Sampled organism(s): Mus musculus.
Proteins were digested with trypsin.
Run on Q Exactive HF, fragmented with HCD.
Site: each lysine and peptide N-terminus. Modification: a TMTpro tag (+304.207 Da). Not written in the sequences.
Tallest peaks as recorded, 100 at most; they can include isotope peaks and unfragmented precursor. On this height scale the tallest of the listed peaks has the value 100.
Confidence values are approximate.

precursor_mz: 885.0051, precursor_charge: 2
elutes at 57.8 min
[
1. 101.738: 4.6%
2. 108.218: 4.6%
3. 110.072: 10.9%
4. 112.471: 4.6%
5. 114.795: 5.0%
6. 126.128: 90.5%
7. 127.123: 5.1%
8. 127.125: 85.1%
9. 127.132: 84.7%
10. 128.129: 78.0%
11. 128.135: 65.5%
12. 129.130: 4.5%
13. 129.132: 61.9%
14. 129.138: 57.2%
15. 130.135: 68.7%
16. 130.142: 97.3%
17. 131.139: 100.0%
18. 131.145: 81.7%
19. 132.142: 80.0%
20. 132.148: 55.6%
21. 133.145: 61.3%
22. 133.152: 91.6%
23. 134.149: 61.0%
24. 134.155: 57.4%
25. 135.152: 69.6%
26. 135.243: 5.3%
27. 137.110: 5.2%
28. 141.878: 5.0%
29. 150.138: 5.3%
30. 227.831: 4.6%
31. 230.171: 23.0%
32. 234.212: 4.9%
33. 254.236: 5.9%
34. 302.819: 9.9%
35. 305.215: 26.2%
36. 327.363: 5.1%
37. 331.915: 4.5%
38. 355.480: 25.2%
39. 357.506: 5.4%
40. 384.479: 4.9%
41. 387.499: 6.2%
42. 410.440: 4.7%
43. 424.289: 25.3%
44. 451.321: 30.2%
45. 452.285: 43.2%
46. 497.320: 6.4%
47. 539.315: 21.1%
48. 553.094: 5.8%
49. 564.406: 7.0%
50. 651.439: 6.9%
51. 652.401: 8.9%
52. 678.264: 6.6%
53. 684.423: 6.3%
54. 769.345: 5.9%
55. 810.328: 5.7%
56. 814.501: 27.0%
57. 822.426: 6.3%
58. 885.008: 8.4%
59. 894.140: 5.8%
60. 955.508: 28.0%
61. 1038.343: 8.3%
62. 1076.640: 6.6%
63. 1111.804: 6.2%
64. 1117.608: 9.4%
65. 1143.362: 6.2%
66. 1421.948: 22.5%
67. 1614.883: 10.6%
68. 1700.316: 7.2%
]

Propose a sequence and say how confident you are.
FSISTDYSLK (near certain)

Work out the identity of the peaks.
- 126.128: tag reporter
- 127.123: tag reporter
- 127.125: tag reporter
- 127.132: tag reporter
- 128.129: tag reporter
- 128.135: tag reporter
- 129.130: tag reporter
- 129.132: tag reporter
- 129.138: tag reporter
- 130.135: tag reporter
- 130.142: tag reporter
- 131.139: tag reporter
- 131.145: tag reporter
- 132.142: tag reporter
- 132.148: tag reporter
- 133.145: tag reporter
- 133.152: tag reporter
- 134.149: tag reporter
- 134.155: tag reporter
- 135.152: tag reporter
- 305.215: cleaved tag
- 424.289: a1
- 451.321: y1
- 452.285: b1
- 539.315: b2
- 564.406: y2
- 651.439: y3
- 652.401: b3
- 814.501: y4
- 885.008: precursor++
- 955.508: b6
- 1117.608: y7